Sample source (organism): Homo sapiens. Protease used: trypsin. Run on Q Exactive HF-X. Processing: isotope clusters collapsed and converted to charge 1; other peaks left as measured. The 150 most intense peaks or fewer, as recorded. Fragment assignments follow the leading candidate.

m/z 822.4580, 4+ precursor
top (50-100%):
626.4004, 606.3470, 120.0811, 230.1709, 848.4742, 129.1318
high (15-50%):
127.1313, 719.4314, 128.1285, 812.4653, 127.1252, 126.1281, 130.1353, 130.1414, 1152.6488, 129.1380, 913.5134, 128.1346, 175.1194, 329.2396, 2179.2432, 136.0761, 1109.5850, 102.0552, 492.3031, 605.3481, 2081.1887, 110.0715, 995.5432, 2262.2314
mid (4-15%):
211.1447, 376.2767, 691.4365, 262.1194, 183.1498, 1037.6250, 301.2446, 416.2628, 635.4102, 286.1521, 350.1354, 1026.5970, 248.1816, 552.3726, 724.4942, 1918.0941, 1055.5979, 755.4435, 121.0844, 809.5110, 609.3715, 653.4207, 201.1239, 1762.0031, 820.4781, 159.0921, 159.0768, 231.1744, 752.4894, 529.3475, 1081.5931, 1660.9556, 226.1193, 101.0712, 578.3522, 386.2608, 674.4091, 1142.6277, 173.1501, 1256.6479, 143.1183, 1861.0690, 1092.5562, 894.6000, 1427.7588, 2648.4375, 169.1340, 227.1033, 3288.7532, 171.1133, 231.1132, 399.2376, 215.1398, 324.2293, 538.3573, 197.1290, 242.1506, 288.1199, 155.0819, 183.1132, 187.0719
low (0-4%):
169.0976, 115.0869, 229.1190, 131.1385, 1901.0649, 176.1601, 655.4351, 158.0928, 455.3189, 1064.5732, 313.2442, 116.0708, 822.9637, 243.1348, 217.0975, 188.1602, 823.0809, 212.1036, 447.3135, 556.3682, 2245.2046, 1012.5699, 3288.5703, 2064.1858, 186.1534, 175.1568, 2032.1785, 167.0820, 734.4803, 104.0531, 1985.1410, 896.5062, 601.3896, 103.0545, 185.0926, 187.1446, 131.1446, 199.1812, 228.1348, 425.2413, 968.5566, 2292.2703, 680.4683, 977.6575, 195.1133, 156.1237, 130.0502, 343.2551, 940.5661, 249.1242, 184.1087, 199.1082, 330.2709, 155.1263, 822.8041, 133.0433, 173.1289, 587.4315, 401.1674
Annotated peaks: 175.1194 y1, 416.2628 y3, 529.3475 y4, 626.4004 y5, 755.4435 y6, 812.4653 y7, 913.5134 y8, 1026.5970 y9, 1256.6479 y11, 2081.1887 y17, 2292.2703 y19, 329.2396 b1, 492.3031 b2, 606.3470 b3, 719.4314 b4, 848.4742 b5, 995.5432 b6, 1109.5850 b7, 1660.9556 b10, 1762.0031 b11, 1861.0690 b12, 1918.0941 b13, 158.0928 y1-17, 286.1521 y2-17, 399.2376 y3-17, 609.3715 y5-17, 1092.5562 b7-17, 1901.0649 b13-17, 301.2446 a1, 578.3522 a3, 691.4365 a4, 820.4781 a5, 1081.5931 a7, 143.1183 internal GI-28, 159.0768 internal TG, 171.1133 internal GI, 173.1289 internal TV-28, 183.1132 internal TV-18, 183.1498 internal PL-28, 184.1087 internal NP-28, 187.0719 internal GE, 187.1446 internal LT-28, 195.1133 internal PP, 197.1290 internal LT-18, 199.1082 internal EP-28, 201.1239 internal TV, 211.1447 internal PL, 212.1036 internal NP, 215.1398 internal LT, 227.1033 internal EP, 228.1348 internal NI, 229.1190 internal ID, 242.1506 internal IQ, 243.1348 internal IE, 262.1194 internal FN, 288.1199 internal TGE, 324.2293 internal PLI, 401.1674 internal GIDD, 455.3189 internal PK(+229.16), 538.3573 internal PK(+229.16)T-18, 552.3726 internal PPK(+229.16), 556.3682 internal PK(+229.16)T, 653.4207 internal PPK(+229.16)T, 655.4351 internal PK(+229.16)TV, 752.4894 internal PPK(+229.16)TV, 809.5110 internal PPK(+229.16)TVG, 101.0712 immonium Q, 102.0552 immonium E, 120.0811 immonium F, 136.0761 immonium Y, 230.1709 whole tag, 126.1281 reporter, 127.1252 reporter, 127.1313 reporter, 128.1285 reporter, 128.1346 reporter, 129.1318 reporter, 129.1380 reporter, 130.1353 reporter, 130.1414 reporter, 131.1385 reporter, 131.1446 reporter, 121.0844 immonium F 13C, 231.1744 whole tag 13C
Candidate sequences:
  (+229.16)-VYNIEFNPPK(+229.16)TVGIDDLTGEPLIQR 99%
PTMs: a TMT 6/10/11-plex tag on the N-terminus and a TMT 6/10/11-plex tag on K10
Elemental formula: C144[13C]8H242N34[15N]2O44
Calculated mass: 3285.8015 Da
Precursor mass error: +0.4 ppm
Intensity explained: 80%
Bond coverage: 21 of 24
Source protein: GTP:AMP phosphotransferase AK3, mitochondrial (AK3, Q9UIJ7)
Protein positions: 137-161
Organism: Homo sapiens
Residues whose order the peaks leave open: P9-K10, I23-Q24